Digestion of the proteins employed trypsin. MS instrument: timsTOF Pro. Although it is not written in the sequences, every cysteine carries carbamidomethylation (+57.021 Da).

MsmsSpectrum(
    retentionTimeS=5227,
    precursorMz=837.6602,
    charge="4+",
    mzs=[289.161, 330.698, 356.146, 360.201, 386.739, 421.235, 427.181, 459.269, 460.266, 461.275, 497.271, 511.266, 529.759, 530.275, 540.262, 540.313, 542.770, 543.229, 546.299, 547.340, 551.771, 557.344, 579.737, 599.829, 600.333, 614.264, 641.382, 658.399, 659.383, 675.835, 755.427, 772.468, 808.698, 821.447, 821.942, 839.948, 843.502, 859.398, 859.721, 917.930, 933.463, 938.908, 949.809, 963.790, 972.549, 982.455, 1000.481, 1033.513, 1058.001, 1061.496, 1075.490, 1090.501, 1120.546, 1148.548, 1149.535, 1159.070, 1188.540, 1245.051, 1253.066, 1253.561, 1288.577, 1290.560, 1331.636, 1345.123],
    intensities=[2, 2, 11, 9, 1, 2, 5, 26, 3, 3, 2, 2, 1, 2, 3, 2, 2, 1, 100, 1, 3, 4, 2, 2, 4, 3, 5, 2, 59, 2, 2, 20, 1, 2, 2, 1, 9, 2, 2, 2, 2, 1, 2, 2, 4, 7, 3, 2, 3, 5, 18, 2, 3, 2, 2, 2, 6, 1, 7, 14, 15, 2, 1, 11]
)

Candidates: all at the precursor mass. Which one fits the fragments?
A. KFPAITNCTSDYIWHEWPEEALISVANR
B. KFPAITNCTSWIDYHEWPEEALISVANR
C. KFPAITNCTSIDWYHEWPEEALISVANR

Answer: C
Per candidate, the matched b and y ions number 23 for A, 23 for B and 25 for C.

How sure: very high, 99%
Ions assigned: 289.161 y2 | 360.201 y3 | 459.269 y4 | 546.299 y5 | 659.383 y6 | 772.468 y7 | 386.739 y7^2+ | 843.502 y8 | 972.549 y9 | 599.829 y11^2+ | 1000.481 y16^2+ | 1058.001 y17^2+ | 557.344 b5 | 658.399 b6 | 1033.513 b9 | 1120.546 b10 | 917.930 b15^2+ | 982.455 b16^2+ | 1075.490 b17^2+ | 1188.540 b19^2+ | 1253.066 b20^2+ | 1288.577 b21^2+ | 859.398 b21^3+ | 1345.123 b22^2+ | 963.790 b24^3+ | 641.382 y6-H2O | 1149.535 y19-NH3^2+ | 540.313 b5-NH3 | 551.771 b10-H2O^2+ | 1331.636 b12-NH3 | 356.146 internal-PEE | 427.181 internal-PEEA | 497.271 internal-PAITN | 1253.561 b20^2+ isotope